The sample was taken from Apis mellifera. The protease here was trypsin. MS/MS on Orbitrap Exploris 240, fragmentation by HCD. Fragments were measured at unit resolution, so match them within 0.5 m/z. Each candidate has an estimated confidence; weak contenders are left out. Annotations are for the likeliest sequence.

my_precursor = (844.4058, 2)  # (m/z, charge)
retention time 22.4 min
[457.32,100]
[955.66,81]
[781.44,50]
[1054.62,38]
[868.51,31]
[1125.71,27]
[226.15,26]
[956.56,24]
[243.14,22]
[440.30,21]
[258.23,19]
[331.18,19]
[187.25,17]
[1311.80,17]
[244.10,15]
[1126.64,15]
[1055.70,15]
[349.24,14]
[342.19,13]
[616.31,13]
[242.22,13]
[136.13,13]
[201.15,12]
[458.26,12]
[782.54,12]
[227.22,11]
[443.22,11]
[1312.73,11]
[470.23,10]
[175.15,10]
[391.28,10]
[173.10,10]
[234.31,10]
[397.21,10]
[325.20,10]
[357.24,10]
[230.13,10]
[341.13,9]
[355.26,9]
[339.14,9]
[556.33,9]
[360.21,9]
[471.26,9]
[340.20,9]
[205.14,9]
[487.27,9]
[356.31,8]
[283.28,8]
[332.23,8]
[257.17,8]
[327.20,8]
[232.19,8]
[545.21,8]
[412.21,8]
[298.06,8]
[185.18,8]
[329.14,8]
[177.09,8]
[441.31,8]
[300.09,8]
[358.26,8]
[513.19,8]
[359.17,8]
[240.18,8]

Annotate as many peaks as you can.
mz,ion
457.32,y4
955.66,y9
781.44,y7
1054.62,y10
868.51,y8
1125.71,y11
956.56,y9 13C
440.30,y4-NH3
1311.80,y13
1126.64,y11 13C
1055.70,y10 13C
349.24,a4
342.19,y3-H2O
616.31,b7-H2O
458.26,y4 13C
782.54,y7 13C
1312.73,y13 13C
175.15,y1
173.10,b2
230.13,b3
556.33,y5
360.21,y3
232.19,y2
545.21,b6-H2O
441.31,y4-NH3 13C

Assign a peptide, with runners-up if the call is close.
1. GDGFGEAVSSPQVPQGR, 99%